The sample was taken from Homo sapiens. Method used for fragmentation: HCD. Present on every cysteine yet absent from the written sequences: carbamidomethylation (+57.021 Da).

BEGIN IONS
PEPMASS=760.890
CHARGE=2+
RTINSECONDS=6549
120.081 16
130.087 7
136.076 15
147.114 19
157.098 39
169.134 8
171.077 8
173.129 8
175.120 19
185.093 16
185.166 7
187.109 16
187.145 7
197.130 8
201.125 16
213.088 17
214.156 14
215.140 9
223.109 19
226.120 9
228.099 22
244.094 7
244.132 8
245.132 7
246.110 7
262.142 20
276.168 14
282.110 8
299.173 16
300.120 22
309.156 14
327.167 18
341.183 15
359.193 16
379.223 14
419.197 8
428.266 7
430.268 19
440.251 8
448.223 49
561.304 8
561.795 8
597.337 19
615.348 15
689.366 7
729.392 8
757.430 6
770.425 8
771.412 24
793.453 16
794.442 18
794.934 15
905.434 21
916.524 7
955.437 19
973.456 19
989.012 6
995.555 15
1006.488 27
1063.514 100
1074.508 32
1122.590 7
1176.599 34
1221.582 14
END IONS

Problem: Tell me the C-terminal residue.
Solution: Lysine (K).

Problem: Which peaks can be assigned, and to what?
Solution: 130.087 = y1-NH3, 147.114 = y1, 157.098 = b2, 226.120 = b3-H2O, 228.099 = GST-H2O internal, 244.132 = b3, 246.110 = GST internal, 262.142 = y2, 327.167 = b4-H2O, 359.193 = GSTL internal, 440.251 = b5-H2O, 448.223 = y3, 561.304 = y4, 689.366 = y5, 905.434 = y7, 1006.488 = y8, 1063.514 = y9, 1176.599 = y10

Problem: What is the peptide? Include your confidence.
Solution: VGSTLGTSEQIWDK
Confidence: very strong

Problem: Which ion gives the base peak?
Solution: It is y9 at m/z 1063.514: the last 9 residues (GTSEQIWDK), charge 1+.

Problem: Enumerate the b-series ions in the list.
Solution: b2 and b3.